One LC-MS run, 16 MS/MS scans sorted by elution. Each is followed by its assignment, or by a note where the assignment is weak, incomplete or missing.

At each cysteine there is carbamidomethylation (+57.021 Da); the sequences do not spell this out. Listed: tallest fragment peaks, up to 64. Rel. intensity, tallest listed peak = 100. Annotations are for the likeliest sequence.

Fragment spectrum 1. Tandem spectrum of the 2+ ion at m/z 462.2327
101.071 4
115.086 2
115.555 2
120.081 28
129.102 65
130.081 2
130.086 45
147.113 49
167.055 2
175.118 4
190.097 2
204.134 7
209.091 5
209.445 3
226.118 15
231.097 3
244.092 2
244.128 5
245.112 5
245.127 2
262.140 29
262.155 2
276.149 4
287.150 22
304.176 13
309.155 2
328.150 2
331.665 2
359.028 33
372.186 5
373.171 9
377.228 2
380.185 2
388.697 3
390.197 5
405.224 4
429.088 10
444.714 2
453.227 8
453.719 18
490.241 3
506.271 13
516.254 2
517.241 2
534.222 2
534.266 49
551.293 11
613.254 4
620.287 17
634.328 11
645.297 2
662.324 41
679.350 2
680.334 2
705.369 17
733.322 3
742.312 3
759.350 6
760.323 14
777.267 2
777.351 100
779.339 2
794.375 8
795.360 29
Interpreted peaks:
147.113 y1 +K
262.140 y2 +D
390.197 y3 +Q
620.287 y5 +TE
388.697 y6^2+ +R
304.176 b2 +FR
405.224 b3 +T
534.266 b4 +E
662.324 b5 +Q
331.665 b5^2+
777.351 b6 +D
129.102 y1-H2O
130.086 y1-NH3
244.128 y2-H2O
245.112 y2-NH3
372.186 y3-H2O
373.171 y3-NH3
380.185 y6-NH3^2+
287.150 b2-NH3
516.254 b4-H2O
517.241 b4-NH3
645.297 b5-NH3
760.323 b6-NH3
377.228 a3
506.271 a4
634.328 a5
453.227 p-H2O^2+
453.719 p-NH3^2+
231.097 internal-TE
244.092 internal-QD
101.071 Imm-Q
120.081 Imm-F
ID: FRTEQDK (confidence 0.99)
Intensity explained: 75%
Protein: Filamin-A-interacting protein 1 (FILIP1, Q7Z7B0)

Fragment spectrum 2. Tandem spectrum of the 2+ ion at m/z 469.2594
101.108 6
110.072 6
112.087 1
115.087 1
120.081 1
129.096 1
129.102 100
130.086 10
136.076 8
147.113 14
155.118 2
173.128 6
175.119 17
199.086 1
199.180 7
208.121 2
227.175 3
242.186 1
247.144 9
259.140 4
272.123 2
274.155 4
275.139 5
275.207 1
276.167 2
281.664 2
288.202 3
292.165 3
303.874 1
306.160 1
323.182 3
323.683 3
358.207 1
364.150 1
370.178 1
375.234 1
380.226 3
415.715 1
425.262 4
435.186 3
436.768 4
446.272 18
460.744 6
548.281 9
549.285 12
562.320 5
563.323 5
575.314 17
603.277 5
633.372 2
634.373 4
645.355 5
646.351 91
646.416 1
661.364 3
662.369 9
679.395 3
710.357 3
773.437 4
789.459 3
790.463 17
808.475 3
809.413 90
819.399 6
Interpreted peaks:
175.119 y1 +R
276.167 y2 +T
375.234 y3 +V
446.272 y4 +A
575.314 y5 +E
646.351 y6 +A
809.413 y7 +Y
292.165 b2 +KY
259.140 y2-NH3
358.207 y3-NH3
274.155 b2-H2O
275.139 b2-NH3
101.108 a1
460.744 p-NH3^2+
272.123 internal-AEA
364.150 internal-YAE
435.186 internal-YAEA
112.087 Imm-R-NH3
136.076 Imm-Y
ID: KYAEAVTR (confidence 0.99)
Intensity explained: 49%
Protein: Phosphoglycerate kinase 1 (PGK1, P00558)

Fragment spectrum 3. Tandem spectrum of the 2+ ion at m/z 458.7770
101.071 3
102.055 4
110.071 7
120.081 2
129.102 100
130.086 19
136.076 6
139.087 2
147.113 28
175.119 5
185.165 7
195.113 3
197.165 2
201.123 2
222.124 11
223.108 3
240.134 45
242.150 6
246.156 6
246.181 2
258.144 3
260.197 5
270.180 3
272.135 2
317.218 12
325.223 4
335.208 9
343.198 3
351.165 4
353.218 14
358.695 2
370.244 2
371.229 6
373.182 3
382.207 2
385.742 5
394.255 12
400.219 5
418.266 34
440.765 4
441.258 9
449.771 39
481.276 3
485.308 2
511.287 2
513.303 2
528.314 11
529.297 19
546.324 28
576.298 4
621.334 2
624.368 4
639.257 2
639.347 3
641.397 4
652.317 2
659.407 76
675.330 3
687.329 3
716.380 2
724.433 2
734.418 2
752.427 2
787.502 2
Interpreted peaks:
147.113 y1 +K
260.197 y2 +L
317.218 y3 +G
418.266 y4 +T
546.324 y5 +Q
659.407 y6 +I
787.502 y7 +K
394.255 y7^2+
258.144 b2 +EK
371.229 b3 +I
129.102 y1-H2O
130.086 y1-NH3
201.123 y4-NH3^2+
528.314 y5-H2O
529.297 y5-NH3
641.397 y6-H2O
385.742 y7-NH3^2+
240.134 b2-H2O
353.218 b3-H2O
481.276 b4-H2O
639.347 b6-H2O
752.427 b7-H2O
102.055 a1
449.771 p-H2O^2+
242.150 internal-IQ
343.198 internal-IQT
370.244 internal-KIQ
400.219 internal-IQTG
101.071 Imm-Q
ID: EKIQTGLK (confidence 0.99)
Intensity explained: 79%
Protein: Ras GTPase-activating-like protein IQGAP1 (IQGAP1, P46940)

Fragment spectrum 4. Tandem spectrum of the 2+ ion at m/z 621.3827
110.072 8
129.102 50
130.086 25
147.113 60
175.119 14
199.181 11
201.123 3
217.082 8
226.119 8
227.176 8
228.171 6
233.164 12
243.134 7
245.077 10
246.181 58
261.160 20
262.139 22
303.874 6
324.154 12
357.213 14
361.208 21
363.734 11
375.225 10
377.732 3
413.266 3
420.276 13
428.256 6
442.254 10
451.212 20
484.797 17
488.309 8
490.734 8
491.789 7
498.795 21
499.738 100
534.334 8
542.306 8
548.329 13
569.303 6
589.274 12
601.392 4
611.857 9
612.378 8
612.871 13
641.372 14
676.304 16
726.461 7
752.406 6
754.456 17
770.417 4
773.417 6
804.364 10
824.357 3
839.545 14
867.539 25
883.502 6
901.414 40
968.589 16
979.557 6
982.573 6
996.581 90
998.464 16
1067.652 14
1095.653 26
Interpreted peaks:
147.113 y1 +K
246.181 y2 +V
375.225 y3 +E
488.309 y4 +L
601.392 y5 +L
413.266 b4
542.306 b5 +E
641.372 b6 +V
754.456 b7 +L
377.732 b7^2+
867.539 b8 +L
996.581 b9 +E
498.795 b9^2+
1095.653 b10 +V
548.329 b10^2+
129.102 y1-H2O
130.086 y1-NH3
228.171 y2-H2O
357.213 y3-H2O
1067.652 y10-H2O
979.557 b9-NH3
726.461 a7
839.545 a8
968.589 a9
612.378 p-H2O^2+
612.871 p-NH3^2+
199.181 internal-LL-CO
227.176 internal-LL
243.134 internal-LE
ID: RAGKEVLLEVK (confidence 0.99)
Intensity explained: 54%

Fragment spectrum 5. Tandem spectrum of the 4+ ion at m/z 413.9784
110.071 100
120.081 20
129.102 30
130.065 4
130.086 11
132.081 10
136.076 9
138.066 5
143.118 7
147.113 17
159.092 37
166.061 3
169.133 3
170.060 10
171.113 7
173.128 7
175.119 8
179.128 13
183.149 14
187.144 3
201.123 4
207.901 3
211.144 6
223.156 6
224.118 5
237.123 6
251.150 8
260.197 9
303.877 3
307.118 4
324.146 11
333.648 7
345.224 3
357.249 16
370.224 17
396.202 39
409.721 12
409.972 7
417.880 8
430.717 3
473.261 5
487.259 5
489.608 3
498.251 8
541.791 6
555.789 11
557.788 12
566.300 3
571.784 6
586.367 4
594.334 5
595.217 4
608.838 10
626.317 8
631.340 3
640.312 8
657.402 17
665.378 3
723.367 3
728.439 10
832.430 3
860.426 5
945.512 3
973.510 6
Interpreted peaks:
147.113 y1 +K
260.197 y2 +L
357.249 y3 +P
179.128 y3^2+
608.838 y10^2+
665.378 y11^2+ +L
489.608 y12^3+ +H
324.146 b2 +WH
129.102 y1-H2O
130.086 y1-NH3
498.251 b8-NH3^2+
571.784 b9-NH3^2+
640.312 b10-NH3^2+
409.721 p-NH3^4+
143.118 internal-LG-CO
171.113 internal-LG
183.149 internal-PL-CO
211.144 internal-PL
223.156 internal-HL-CO
251.150 internal-HL
110.071 Imm-H
120.081 Imm-F
159.092 Imm-W
409.972 p-NH3^4+ 13C
ID: WHLGHRPQFHPLK (confidence 0.99)
Intensity explained: 57%
Protein: N-acetylgalactosamine-6-sulfatase (GALNS, P34059)

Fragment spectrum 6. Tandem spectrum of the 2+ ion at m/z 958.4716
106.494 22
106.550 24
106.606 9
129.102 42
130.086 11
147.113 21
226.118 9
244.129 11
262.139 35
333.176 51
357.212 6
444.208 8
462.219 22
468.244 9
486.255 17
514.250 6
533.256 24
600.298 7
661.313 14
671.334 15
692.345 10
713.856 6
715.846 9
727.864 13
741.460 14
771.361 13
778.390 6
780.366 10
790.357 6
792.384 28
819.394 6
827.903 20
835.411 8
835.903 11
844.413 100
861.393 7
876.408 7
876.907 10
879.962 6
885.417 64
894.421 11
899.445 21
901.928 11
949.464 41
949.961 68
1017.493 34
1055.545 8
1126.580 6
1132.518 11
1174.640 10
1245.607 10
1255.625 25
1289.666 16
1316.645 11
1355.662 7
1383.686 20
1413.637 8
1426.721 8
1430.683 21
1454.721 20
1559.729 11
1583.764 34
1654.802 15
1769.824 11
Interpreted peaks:
147.113 y1 +K
262.139 y2 +D
333.176 y3 +A
462.219 y4 +E
533.256 y5 +A
661.313 y6 +Q
790.357 y7 +E
861.393 y8 +A
1017.493 y9 +R
1132.518 y10 +D
1245.607 y11 +I
1316.645 y12 +A
1430.683 y13 +N
715.846 y13^2+
1559.729 y14 +E
780.366 y14^2+
844.413 y15^2+ +K
901.928 y16^2+ +D
357.212 b3 +LDK
486.255 b4 +E
600.298 b5 +N
671.334 b6 +A
899.445 b8 +ID
1055.545 b9 +R
1126.580 b10 +A
1255.625 b11 +E
1383.686 b12 +Q
692.345 b12^2+
1454.721 b13 +A
727.864 b13^2+
1583.764 b14 +E
792.384 b14^2+
1654.802 b15 +A
827.903 b15^2+
1769.824 b16 +D
885.417 b16^2+
129.102 y1-H2O
130.086 y1-NH3
244.129 y2-H2O
444.208 y4-H2O
771.361 y14-H2O^2+
835.411 y15-H2O^2+
835.903 y15-NH3^2+
468.244 b4-H2O
819.394 b15-NH3^2+
876.408 b16-H2O^2+
876.907 b16-NH3^2+
1426.721 a13
949.464 p-H2O^2+
949.961 p-NH3^2+
ID: LDKENAIDRAEQAEADK (confidence 0.50); LDKENALDRAEQAEADK (confidence 0.50)

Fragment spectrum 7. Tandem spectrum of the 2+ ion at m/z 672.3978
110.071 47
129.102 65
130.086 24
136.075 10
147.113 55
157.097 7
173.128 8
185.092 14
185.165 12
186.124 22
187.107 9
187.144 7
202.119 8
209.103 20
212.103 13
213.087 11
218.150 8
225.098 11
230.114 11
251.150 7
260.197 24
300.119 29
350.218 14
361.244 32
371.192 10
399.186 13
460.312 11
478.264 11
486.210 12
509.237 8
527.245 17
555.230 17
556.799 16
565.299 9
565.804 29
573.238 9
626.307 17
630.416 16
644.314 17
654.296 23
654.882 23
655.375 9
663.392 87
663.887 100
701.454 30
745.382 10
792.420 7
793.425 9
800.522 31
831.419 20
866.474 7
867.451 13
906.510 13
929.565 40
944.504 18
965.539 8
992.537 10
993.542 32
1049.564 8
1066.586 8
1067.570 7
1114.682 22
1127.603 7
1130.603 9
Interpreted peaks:
147.113 y1 +K
260.197 y2 +L
361.244 y3 +T
460.312 y4 +V
630.416 y6 +GL
701.454 y7 +A
800.522 y8 +V
929.565 y9 +E
1114.682 y11 +GK
230.114 b2 +QT
129.102 y1-H2O
130.086 y1-NH3
212.103 b2-H2O
213.087 b2-NH3
527.245 b5-NH3
626.307 b6-NH3
866.474 b9-H2O
867.451 b9-NH3
965.539 b10-H2O
1066.586 b11-H2O
1067.570 b11-NH3
202.119 a2
663.392 p-H2O^2+
663.887 p-NH3^2+
186.124 internal-GK
ID: QTGKEVAGLVTLK (confidence 0.99)
Intensity explained: 55%
Protein: Large ribosomal subunit protein uL11m (MRPL11, Q9Y3B7)
Probable co-eluting peptide: VIHSILNSPYAK (2+, m/z 671.38): y2 218.150, b3 350.218, y4 478.264, y5 565.299, y7 792.420, y9 992.537

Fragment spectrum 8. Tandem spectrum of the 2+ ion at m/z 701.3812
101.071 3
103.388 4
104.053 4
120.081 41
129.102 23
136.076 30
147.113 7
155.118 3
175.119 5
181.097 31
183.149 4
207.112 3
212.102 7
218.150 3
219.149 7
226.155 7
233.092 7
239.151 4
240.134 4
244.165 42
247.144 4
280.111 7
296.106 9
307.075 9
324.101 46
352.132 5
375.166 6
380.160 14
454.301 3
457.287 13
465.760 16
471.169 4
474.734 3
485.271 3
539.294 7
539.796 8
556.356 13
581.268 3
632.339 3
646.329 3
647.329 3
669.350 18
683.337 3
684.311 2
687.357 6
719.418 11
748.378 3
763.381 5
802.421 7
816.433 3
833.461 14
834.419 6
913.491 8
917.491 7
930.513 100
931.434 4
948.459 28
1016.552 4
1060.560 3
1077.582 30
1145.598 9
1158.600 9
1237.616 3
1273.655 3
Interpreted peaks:
147.113 y1 +K
244.165 y2 +P
454.301 y4 +PI
917.491 y8
1016.552 y9 +V
1145.598 y10 +E
1273.655 y11 +Q
485.271 b4
632.339 b5 +F
763.381 b6 +M
834.419 b7 +A
948.459 b8 +N
474.734 b8^2+
1158.600 b10 +PI
129.102 y1-H2O
226.155 y2-H2O
239.151 b2-H2O
240.134 b2-NH3
931.434 b8-NH3
101.071 Imm-Q
104.053 Imm-M
120.081 Imm-F
ID: KQEVFMANPIPK (confidence 0.99)
Intensity explained: 31%
Protein: Dehydrogenase/reductase SDR family member 7C (DHRS7C, A6NNS2)
Probable co-eluting peptide: YCFPNYVGRPK (2+, m/z 700.84): b2 324.101, y4 457.287, b3 471.169, y5 556.356, y6 719.418, y7 833.461, y8 930.513, y9 1077.582, y10 1237.616

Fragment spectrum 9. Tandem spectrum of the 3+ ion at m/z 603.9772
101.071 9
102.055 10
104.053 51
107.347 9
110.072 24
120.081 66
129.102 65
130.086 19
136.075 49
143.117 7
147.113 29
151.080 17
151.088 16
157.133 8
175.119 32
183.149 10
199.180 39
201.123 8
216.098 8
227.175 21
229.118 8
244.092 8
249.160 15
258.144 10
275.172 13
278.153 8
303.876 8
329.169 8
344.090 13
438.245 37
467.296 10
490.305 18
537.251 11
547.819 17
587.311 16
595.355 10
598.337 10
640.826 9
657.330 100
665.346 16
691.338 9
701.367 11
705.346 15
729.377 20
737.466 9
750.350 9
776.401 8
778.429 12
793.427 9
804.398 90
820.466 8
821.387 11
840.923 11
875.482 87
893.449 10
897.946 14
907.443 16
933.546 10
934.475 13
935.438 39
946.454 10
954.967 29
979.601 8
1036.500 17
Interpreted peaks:
147.113 y1 +K
278.153 y2 +M
537.251 y4 +QM
665.346 y5 +K
778.429 y6 +L
875.482 y7 +P
438.245 y7^2+
657.330 b6
329.169 b6^2+
804.398 b7 +F
935.438 b8 +M
701.367 b12^2+
129.102 y1-H2O
130.086 y1-NH3
120.081 b2-NH3^2+
776.401 a7
907.443 a8
216.098 internal-QS
467.296 internal-PLKQ
598.337 internal-PLKQM
729.377 internal-PLKQMM
101.071 Imm-Q
104.053 Imm-M
ID: VRQSADFMPLKQMMK (confidence 0.99)
Intensity explained: 55%
Protein: Atypical kinase COQ8A, mitochondrial (COQ8A, Q8NI60)

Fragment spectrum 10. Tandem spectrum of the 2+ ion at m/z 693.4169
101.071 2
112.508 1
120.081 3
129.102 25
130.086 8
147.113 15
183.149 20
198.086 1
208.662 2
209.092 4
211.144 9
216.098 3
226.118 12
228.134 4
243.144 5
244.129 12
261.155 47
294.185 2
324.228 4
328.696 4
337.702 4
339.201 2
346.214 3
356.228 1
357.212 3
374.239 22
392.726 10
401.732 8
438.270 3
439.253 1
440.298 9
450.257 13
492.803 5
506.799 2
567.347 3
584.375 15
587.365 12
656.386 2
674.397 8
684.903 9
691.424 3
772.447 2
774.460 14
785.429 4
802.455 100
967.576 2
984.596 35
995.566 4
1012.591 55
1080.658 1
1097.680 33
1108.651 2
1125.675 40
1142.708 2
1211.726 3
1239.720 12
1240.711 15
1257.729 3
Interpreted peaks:
147.113 y1 +K
261.155 y2 +N
374.239 y3 +I
584.375 y5 +PI
440.298 b4
587.365 b5 +F
674.397 b6 +S
337.702 b6^2+
802.455 b7 +Q
401.732 b7^2+
450.257 b8^2+ +P
1012.591 b9 +I
506.799 b9^2+
1125.675 b10 +I
1239.720 b11 +N
129.102 y1-H2O
130.086 y1-NH3
243.144 y2-H2O
244.129 y2-NH3
356.228 y3-H2O
357.212 y3-NH3
567.347 y5-NH3
656.386 b6-H2O
328.696 b6-H2O^2+
785.429 b7-NH3
392.726 b7-H2O^2+
995.566 b9-NH3
1108.651 b10-NH3
774.460 a7
984.596 a9
1097.680 a10
1211.726 a11
684.903 p-NH3^2+
183.149 internal-PI-CO
198.086 internal-SQ-H2O
211.144 internal-PI
216.098 internal-SQ
226.118 internal-QP
228.134 internal-IN
324.228 internal-PII
339.201 internal-QPI
438.270 internal-PIIN
101.071 Imm-Q
120.081 Imm-F
ID: RLAVFSQPIINK (confidence 0.99)
Intensity explained: 93%
Protein: Ryanodine receptor 2 (RYR2, Q92736)

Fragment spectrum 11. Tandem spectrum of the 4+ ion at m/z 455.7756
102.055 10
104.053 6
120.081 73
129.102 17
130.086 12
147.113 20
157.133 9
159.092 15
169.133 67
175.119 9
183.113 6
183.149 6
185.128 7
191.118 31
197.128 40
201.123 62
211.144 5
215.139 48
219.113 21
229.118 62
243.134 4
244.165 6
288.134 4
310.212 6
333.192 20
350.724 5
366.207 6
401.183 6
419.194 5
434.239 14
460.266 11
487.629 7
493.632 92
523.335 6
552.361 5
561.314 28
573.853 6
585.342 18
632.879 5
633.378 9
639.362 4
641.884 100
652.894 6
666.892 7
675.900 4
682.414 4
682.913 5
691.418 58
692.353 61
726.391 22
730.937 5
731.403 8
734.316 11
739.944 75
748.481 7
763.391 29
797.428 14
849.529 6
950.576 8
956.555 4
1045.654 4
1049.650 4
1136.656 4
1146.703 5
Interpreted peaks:
147.113 y1 +K
333.192 y2 +W
434.239 y3 +T
731.403 y6 +PTV
366.207 y6^2+
956.555 y8 +PK
585.342 y10^2+ +GR
641.884 y11^2+ +L
691.418 y12^2+ +V
739.944 y13^2+ +P
493.632 y13^3+
229.118 b2 +VE
129.102 y1-H2O
130.086 y1-NH3
632.879 y11-H2O^2+
682.414 y12-H2O^2+
730.937 y13-H2O^2+
201.123 a2
169.133 internal-PV-CO
183.149 internal-IP-CO
197.128 internal-PV
211.144 internal-IP
215.139 internal-EI-CO
243.134 internal-EI
288.134 internal-TW
310.212 internal-IPV
523.335 internal-PVLGR
102.055 Imm-E
159.092 Imm-W
682.913 y12-H2O^2+ 13C
ID: VEIPVLGRPKPTVTWK (confidence 0.99)
Intensity explained: 64%
Protein: Titin (TTN, Q8WZ42)

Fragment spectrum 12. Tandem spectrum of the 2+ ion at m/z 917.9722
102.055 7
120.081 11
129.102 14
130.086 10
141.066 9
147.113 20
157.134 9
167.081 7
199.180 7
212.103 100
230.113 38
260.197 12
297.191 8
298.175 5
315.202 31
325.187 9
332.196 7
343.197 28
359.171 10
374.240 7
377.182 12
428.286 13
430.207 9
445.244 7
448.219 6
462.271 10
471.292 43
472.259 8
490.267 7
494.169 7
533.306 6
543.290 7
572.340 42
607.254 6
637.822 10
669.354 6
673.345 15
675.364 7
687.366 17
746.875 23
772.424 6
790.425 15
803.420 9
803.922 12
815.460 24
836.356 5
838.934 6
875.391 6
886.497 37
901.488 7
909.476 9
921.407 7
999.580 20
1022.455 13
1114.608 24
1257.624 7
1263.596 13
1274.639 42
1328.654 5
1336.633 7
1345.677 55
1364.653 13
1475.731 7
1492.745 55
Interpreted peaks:
147.113 y1 +K
260.197 y2 +I
374.240 y3 +N
471.292 y4 +P
572.340 y5 +T
687.366 y6 +D
815.460 y7 +K
886.497 y8 +A
999.580 y9 +I
1114.608 y10 +D
1274.639 y11 +C
637.822 y11^2+
1345.677 y12 +A
673.345 y12^2+
1492.745 y13 +F
746.875 y13^2+
803.420 y14^2+ +I
838.934 y15^2+ +A
230.113 b3 +GTA
343.197 b4 +I
490.267 b5 +F
836.356 b8 +ACD
1263.596 b12
1364.653 b13 +T
129.102 y1-H2O
130.086 y1-NH3
669.354 y6-H2O
1257.624 y11-NH3
1328.654 y12-NH3
1475.731 y13-NH3
141.066 b2-H2O
212.103 b3-H2O
325.187 b4-H2O
472.259 b5-H2O
543.290 b6-H2O
315.202 a4
462.271 a5
332.196 internal-AIF
494.169 internal-FACD
120.081 Imm-F
803.922 y14^2+ 13C
ID: GTAIFACDIAKDTPNIK (confidence 0.99)
Intensity explained: 81%
Protein: Titin (TTN, Q8WZ42)

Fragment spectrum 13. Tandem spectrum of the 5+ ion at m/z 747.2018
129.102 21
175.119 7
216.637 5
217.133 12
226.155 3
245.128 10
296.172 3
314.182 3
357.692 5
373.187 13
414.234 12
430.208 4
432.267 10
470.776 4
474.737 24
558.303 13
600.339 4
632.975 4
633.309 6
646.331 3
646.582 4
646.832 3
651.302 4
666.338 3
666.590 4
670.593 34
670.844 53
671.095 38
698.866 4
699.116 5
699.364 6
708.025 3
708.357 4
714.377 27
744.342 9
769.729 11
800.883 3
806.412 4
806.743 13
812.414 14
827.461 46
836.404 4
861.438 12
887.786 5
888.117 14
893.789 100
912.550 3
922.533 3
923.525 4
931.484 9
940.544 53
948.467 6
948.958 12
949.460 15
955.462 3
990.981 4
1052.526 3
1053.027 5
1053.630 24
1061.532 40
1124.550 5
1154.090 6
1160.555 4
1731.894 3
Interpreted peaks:
175.119 y1 +R
432.267 y3 +TR
216.637 y3^2+
948.467 y8
474.737 y8^2+
651.302 y11^2+ +THD
744.342 y12^2+ +W
800.883 y13^2+ +I
836.404 y14^2+ +A
948.958 y16^2+ +PQ
632.975 y16^3+
1061.532 y18^2+ +PK
708.025 y18^3+
1154.090 y20^2+ +GK
769.729 y20^3+
812.414 y21^3+ +Q
861.438 y22^3+ +F
893.789 y23^3+ +P
931.484 y24^3+ +I
600.339 b6
714.377 b7 +N
357.692 b7^2+
827.461 b8 +L
414.234 b8^2+
940.544 b9 +L
470.776 b9^2+
1053.630 b10 +I
1052.526 y18-H2O^2+
1053.027 y18-NH3^2+
922.533 b9-H2O
923.525 b9-NH3
912.550 a9
217.133 internal-PF-CO
226.155 internal-KP
245.128 internal-PF
314.182 internal-QGK
373.187 internal-PFQ
430.208 internal-PFQG
558.303 internal-PFQGK
633.309 y16^3+ 13C
708.357 y18^3+ 13C
949.460 y16^2+ 13C
ID: KVGDTVNLLIPFQGKPKPQAIWTHDGCALDTRR (confidence 0.99)
Intensity explained: 70%
Protein: Myosin-binding protein H-like (MYBPHL, A2RUH7)

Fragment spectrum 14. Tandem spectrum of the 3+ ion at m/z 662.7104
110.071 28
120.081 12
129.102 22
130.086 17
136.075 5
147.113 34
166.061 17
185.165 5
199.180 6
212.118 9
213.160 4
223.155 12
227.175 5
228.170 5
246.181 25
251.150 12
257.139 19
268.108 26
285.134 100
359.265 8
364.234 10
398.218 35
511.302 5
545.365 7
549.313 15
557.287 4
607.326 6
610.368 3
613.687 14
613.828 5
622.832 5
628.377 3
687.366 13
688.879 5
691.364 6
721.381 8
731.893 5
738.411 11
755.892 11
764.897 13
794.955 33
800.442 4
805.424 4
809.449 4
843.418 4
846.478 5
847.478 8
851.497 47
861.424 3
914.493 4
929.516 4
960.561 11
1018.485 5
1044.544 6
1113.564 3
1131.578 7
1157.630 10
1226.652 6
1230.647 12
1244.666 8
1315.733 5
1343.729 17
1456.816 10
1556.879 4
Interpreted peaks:
147.113 y1 +K
246.181 y2 +V
359.265 y3 +L
545.365 y5 +SV
688.879 y12^2+
738.411 y13^2+ +V
794.955 y14^2+ +L
851.497 y15^2+ +I
613.687 y16^3+ +H
285.134 b2 +FH
398.218 b3 +I
511.302 b4 +L
610.368 b5 +V
607.326 b10^2+
721.381 b12^2+ +ID
764.897 b13^2+ +S
129.102 y1-H2O
130.086 y1-NH3
228.170 y2-H2O
755.892 b13-H2O^2+
805.424 b14-H2O^2+
257.139 a2
185.165 internal-LV-CO
199.180 internal-IL-CO
213.160 internal-LV
223.155 internal-HI-CO
227.175 internal-IL
251.150 internal-HI
364.234 internal-HIL
110.071 Imm-H
120.081 Imm-F
ID: FHILVANRDFIDSVLVK (confidence 0.99)
Intensity explained: 68%
Protein: TOM1-like protein 2 (TOM1L2, Q6ZVM7)

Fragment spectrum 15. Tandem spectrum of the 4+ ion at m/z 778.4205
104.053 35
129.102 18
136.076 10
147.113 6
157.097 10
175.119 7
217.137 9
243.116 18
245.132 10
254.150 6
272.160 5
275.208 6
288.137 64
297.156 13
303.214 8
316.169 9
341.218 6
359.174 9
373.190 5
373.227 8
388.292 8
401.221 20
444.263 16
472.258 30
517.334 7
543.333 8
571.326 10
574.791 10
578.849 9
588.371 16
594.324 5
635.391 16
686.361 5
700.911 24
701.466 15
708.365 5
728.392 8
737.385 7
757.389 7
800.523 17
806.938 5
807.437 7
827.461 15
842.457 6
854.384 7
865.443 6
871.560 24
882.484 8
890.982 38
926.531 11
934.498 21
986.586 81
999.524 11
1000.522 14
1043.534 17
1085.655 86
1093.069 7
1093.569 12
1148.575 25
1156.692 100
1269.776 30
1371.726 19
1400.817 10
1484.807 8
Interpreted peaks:
175.119 y1 +R
303.214 y2 +K
708.365 y5 +EFE
999.524 y7 +YK
1371.726 y11
686.361 y11^2+
1484.807 y12 +L
806.938 y13^2+ +Q
842.457 y14^2+ +A
890.982 y15^2+ +P
594.324 y15^3+
934.498 y16^2+ +S
1043.534 y18^2+ +SM
1093.069 y19^2+ +V
272.160 b3 +ISA
728.392 b8
827.461 b9 +V
926.531 b10 +V
254.150 b3-H2O
297.156 internal-PAQ
104.053 Imm-M
136.076 Imm-Y
807.437 y13^2+ 13C
1093.569 y19^2+ 13C
ID: ISALQSAGVVVSMSPAQLGTTIYKEFEKR (confidence 0.99)
Intensity explained: 26%
Protein: Succinate--CoA ligase [ADP/GDP-forming] subunit alpha, mitochondrial (SUCLG1, P53597)

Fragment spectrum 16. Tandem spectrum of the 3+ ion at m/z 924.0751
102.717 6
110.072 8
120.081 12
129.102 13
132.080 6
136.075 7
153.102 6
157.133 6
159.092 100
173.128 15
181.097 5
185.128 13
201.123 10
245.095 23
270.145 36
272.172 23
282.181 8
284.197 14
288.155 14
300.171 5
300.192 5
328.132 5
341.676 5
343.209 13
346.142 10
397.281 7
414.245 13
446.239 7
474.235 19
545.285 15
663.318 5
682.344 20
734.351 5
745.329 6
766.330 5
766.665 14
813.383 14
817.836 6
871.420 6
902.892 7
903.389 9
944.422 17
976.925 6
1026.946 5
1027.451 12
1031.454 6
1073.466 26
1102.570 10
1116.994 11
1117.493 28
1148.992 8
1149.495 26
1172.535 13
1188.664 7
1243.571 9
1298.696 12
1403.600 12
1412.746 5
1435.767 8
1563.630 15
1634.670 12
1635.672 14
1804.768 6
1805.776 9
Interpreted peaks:
272.172 y2 +PR
343.209 y3 +A
414.245 y4 +A
545.285 y5 +M
682.344 y6 +H
341.676 y6^2+
813.383 y7 +M
944.422 y8 +M
1073.466 y9 +E
1172.535 y10 +V
1243.571 y11 +A
1403.600 y12 +C
1563.630 y13 +C
1634.670 y14 +A
817.836 y14^2+
1804.768 y16 +GL
902.892 y16^2+
1026.946 y18^2+ +TF
1148.992 y20^2+ +PM(+15.99)
288.155 b3 +SSL
474.235 b4 +W
1116.994 y20-CH4SO^2+
270.145 b3-H2O
446.239 a4
157.133 internal-LA-CO
173.128 internal-SL-CO
185.128 internal-LA
201.123 internal-SL
245.095 internal-PM(+15.99)
300.171 internal-LW
328.132 internal-PM(+15.99)T-H2O
346.142 internal-PM(+15.99)T
663.318 internal-PM(+15.99)TFGL
110.072 Imm-H
120.081 Imm-F
159.092 Imm-W
903.389 y16^2+ 13C
1027.451 y18^2+ 13C
1117.493 y20-CH4SO^2+ 13C
1635.672 y14 13C
1805.776 y16 13C
ID: SSLWPM(+15.99)TFGLACCAVEMMHMAAPR (confidence 0.99)
Intensity explained: 76%
Protein: NADH dehydrogenase [ubiquinone] iron-sulfur protein 7, mitochondrial (NDUFS7, O75251)

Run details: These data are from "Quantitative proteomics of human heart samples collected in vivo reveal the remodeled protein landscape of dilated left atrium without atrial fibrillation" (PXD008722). Taxonomy: Homo sapiens. Sample details: material: right atrium biopsy; clinical group: mitral valve regurgitation; fraction: 6. The digest was prepared with trypsin. Mass spectrometer: Q Exactive. Fragmentation method: HCD.